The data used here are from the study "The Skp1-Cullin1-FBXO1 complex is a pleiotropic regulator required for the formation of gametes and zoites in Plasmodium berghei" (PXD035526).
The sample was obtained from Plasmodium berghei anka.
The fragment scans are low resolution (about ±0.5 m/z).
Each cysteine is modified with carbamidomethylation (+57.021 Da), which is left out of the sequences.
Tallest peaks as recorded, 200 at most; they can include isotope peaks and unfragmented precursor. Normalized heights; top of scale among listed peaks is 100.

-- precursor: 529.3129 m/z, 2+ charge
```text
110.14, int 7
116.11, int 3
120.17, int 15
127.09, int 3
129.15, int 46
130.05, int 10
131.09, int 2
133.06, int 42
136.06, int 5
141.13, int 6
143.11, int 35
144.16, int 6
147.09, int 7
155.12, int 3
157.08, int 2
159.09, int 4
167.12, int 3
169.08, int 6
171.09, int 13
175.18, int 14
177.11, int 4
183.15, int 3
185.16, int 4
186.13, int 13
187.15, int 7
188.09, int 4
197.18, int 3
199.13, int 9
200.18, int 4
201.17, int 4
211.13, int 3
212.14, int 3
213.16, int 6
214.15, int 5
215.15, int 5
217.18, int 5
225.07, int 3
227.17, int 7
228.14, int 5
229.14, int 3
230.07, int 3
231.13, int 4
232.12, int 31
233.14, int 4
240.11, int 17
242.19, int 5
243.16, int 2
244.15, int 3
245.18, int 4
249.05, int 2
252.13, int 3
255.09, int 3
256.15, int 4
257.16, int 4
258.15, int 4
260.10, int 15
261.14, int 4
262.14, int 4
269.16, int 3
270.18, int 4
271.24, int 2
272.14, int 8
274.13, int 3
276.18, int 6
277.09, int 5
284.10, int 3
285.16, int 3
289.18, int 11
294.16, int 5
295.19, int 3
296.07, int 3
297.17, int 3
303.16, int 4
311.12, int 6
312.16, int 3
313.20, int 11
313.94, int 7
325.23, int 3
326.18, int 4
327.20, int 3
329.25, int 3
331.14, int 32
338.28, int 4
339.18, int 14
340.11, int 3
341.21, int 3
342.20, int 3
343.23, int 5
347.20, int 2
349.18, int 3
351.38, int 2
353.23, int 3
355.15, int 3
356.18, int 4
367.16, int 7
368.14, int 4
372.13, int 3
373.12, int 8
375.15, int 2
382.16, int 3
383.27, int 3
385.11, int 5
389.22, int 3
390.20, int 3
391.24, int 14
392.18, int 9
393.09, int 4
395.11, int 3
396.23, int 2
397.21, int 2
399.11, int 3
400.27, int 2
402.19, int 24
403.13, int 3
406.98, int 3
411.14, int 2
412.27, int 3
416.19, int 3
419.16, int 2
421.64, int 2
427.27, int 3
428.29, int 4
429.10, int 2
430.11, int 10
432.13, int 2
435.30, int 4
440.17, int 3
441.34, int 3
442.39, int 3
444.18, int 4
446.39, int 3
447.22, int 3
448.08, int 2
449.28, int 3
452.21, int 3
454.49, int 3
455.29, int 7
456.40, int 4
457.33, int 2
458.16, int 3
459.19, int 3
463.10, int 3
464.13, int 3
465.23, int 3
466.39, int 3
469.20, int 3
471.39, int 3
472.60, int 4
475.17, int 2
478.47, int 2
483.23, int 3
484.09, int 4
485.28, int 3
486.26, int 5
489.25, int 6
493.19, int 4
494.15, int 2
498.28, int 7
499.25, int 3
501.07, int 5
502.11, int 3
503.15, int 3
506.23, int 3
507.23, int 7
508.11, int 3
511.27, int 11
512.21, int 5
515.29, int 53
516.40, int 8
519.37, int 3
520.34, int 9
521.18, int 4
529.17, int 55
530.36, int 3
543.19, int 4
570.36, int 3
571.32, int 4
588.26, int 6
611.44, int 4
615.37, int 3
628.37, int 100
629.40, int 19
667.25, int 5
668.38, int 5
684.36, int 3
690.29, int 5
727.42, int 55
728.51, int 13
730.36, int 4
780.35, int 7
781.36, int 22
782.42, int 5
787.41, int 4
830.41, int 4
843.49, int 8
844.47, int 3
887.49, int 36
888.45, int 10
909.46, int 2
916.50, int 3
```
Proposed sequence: GLCVILINR, probability 99%
Modified residues: only the fixed ones
Monoisotopic mass: 1056.6114 Da
Precursor mass error: -0.1 ppm
Intensity explained: 33%
Bond coverage: 7 of 8
Observed mass: 1056.611 Da
Order taken from the database: G1-L2
Labelled peaks: y5 at 628.37; y6 at 727.42; y4 at 515.29; y7 at 887.49; a2 at 143.11; b3 at 331.14; y3 at 402.19; y5 M+1 at 629.40; y1 at 175.18; y6 M+1 at 728.51; b2 at 171.09; y2 at 289.18; b3-18 at 313.20; y7 M+1 at 888.45; b4 at 430.11; parent-18^2 at 520.34; y4 M+1 at 516.40; a3 at 303.16; y3 M+1 at 403.13